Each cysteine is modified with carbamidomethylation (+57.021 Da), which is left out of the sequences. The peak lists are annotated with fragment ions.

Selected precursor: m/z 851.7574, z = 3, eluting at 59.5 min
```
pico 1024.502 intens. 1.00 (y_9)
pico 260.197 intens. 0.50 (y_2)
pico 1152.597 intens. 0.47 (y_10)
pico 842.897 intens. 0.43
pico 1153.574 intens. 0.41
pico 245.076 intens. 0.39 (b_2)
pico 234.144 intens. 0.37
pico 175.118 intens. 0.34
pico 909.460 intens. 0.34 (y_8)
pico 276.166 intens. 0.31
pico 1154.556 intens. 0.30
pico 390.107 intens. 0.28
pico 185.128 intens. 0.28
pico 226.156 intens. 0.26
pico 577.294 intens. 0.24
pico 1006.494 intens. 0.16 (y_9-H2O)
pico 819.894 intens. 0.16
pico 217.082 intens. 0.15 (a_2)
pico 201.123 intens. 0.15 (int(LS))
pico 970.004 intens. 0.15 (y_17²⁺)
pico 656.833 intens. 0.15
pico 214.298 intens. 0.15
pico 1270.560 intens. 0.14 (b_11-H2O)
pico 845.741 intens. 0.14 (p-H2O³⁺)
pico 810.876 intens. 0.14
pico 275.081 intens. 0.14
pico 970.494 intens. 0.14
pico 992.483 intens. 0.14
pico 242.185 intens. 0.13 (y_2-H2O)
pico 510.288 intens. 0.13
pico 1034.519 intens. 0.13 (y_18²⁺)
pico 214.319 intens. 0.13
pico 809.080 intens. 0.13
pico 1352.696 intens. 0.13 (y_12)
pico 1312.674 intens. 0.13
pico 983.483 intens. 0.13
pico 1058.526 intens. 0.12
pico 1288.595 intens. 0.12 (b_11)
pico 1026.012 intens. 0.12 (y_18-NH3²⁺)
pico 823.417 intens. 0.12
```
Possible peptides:
1. EDLQEKTDELSLKDSTNAFEIK (fairly high)
Mods: none; Chemical formula: C109H177N27O43; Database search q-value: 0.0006; Species: Dreissena polymorpha; Order not fixed by the main ion series: E1-D2, L3-Q4, K6-L10, S15-E20, I21-K22

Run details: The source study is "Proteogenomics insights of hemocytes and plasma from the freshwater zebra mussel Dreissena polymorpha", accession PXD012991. The sample under study is from Dreissena polymorpha. Digestion was done with trypsin. Which instrument? Q Exactive.